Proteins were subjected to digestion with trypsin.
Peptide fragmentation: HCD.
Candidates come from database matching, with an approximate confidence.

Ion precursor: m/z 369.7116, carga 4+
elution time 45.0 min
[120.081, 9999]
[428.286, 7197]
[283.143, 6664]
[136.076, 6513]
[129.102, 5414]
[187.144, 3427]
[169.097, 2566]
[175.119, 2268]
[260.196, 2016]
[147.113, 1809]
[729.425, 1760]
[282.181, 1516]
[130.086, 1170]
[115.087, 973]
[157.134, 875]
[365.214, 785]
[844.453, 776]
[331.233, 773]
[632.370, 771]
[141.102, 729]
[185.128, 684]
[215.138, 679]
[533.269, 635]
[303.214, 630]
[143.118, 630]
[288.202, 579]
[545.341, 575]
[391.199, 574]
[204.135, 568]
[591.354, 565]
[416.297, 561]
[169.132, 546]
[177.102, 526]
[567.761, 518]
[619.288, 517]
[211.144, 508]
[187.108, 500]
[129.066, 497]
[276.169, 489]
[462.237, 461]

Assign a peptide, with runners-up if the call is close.
TLAAFKDPSEIKR
P(correct): 99%

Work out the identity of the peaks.
120.08 (imm(F)) | 175.12 (y1) | 187.14 (a2) | 215.14 (b2) | 303.21 (y2) | 365.21 (y6++) | 391.20 (int. FKD) | 416.30 (y3) | 462.24 (int. AFKD) | 545.34 (y4) | 632.37 (b6) | 729.43 (y6) | 844.45 (b8)

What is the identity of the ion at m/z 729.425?
The identity of the m/z 729.425 peak is y6: the last 6 residues (PSEIKR), charge 1+.

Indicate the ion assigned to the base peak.
Identity of m/z 120.081: imm(F) - the immonium ion of phenylalanine.

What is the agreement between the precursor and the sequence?
Calculated m/z: 369.7109; error: +2.0 ppm.

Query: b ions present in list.
b2, b6 and b8.